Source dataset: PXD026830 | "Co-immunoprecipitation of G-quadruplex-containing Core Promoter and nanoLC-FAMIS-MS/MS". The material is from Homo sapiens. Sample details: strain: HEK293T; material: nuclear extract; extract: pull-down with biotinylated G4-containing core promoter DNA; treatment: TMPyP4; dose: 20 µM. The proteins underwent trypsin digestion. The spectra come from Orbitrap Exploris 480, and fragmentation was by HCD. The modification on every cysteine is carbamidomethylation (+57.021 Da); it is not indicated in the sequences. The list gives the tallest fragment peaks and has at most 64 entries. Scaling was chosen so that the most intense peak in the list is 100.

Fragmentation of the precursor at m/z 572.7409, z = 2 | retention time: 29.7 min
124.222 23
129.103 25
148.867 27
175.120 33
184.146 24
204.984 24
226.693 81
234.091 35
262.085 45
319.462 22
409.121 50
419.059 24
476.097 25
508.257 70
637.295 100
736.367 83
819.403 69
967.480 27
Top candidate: CTM(ox)VEAFDR
Confidence in the match: 0.99
Precursor mass error: -1.4 ppm | Matched intensity: 62% | Bond coverage: 5 of 8 | Protein: General transcription factor 3C polypeptide 1 (GTF3C1, Q12789) | Species: Homo sapiens | Measured neutral mass: 1143.467 Da | Stretches of unproven order: C1-T2, A6-D8
Interpreted peaks:
175.120: y1
234.091: a2
262.085: b2
409.121: b3
508.257: y4
637.295: y5
736.367: y6
819.403: y7-CH4SO